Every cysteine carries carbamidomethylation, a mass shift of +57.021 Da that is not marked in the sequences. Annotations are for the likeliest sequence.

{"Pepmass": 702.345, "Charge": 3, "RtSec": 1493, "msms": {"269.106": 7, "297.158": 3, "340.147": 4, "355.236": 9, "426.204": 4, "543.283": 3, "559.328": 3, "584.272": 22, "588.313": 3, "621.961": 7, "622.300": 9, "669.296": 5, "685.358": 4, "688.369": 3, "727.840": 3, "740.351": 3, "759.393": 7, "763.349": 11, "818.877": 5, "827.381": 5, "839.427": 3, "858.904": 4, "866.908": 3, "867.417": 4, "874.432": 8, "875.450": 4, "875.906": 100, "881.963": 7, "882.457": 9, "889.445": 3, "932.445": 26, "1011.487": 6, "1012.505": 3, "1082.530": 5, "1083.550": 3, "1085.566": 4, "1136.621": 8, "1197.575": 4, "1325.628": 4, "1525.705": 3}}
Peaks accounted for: 559.328 [y5], 688.369 [y6 +E], 759.393 [y7 +A], 874.432 [y8 +D], 1011.487 [y9 +H], 1082.530 [y10 +A], 1197.575 [y11 +D], 1325.628 [y12 +Q], 727.840 [y13^2+ +E], 1525.705 [y14 +A], 763.349 [y14^2+], 827.381 [y15^2+ +Q], 875.906 [y16^2+ +P], 584.272 [y16^3+], 932.445 [y17^2+ +L], 355.236 [b3 +LQL], 818.877 [y15-NH3^2+], 866.908 [y16-H2O^2+], 297.158 [internal PQA], 426.204 [internal PQAE], 867.417 [y16-H2O^2+ isotope]
Putative peptide: LQLPQAEQDAHDAEAELAR
Confidence in the match: confident
Other possibilities: n/a
PTMs: none
Monoisotopic mass: 2104.0185 Da
Intensity explained: 72%
Cleavages seen: 13 of 18
From protein: Response regulator (MXAN_4232, Q1D4L6)
Location: 357-375

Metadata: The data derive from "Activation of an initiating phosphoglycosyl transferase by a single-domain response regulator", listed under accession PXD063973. Organism: Myxococcus xanthus DK 1622. Conditions of this sample: strain: DK1622 background; material: cells. Digestion of the proteins employed trypsin. Precursors were fragmented using HCD; instrument: Orbitrap Exploris 480.